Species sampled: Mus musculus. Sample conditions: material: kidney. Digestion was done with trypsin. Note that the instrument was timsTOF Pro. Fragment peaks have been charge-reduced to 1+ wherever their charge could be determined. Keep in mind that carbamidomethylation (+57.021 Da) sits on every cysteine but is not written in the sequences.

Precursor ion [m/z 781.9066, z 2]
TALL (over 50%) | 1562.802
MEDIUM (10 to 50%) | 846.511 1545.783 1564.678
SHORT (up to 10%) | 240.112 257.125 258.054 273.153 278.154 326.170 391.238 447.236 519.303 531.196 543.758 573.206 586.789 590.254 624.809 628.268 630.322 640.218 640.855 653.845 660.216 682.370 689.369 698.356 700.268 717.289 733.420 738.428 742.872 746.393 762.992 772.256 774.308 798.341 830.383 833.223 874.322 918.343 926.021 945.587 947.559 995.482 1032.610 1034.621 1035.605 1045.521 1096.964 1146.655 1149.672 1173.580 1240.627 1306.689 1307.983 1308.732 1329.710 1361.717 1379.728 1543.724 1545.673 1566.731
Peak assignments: {"y2": 278.154, "y3": 391.238, "y4": 519.303, "y5": 733.420, "y6": 846.511, "y7": 945.587, "y8": 1032.610, "y9": 1146.655, "y10": 1306.689, "y10^2": 653.845, "y11^2": 689.369, "y12^2": 746.393, "b3": 257.125, "b5": 531.196, "b7": 717.289, "b8": 830.383, "b10^2": 586.789, "b7-17": 700.268, "precursor": 1562.802}
Peptide matches:
* ANACNSVIK[hydroxyisobutyryl]QLMK	90%
PTMs: hydroxyisobutyrylation on K9; Species: Mus musculus; Observed mass: 1561.799 Da; Order not fixed by the main ion series: M12-K13